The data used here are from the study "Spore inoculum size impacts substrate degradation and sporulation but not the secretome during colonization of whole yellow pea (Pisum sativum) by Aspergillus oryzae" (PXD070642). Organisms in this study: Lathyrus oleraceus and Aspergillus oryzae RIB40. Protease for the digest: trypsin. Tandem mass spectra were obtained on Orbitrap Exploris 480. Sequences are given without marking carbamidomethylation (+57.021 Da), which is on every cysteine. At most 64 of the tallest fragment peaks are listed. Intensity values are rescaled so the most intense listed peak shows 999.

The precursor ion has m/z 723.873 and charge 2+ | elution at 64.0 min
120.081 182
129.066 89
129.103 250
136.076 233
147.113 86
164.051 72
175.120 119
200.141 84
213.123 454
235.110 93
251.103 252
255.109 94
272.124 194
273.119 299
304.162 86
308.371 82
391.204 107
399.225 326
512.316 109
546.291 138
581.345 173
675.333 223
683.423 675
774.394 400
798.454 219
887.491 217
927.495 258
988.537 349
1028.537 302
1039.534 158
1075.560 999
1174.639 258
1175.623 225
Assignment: GSQVSTLVEEIER (confidence 99%)
Mods: none | Chemical formula: C60H103N17O24 | Calculated mass: 1445.7362 Da | Share of listed intensity explained: 41% | Bonds covered: 9 of 12 | Organism: Aspergillus oryzae | Measured neutral mass: 1445.731 Da
Assignments: y1 at 175.120; b3-H2O at 255.109; b3 at 273.119; y2 at 304.162; y4 at 546.291; y5 at 675.333; y6 at 774.394; y7 at 887.491; y8 at 988.537; y9 at 1075.560; y10 at 1174.639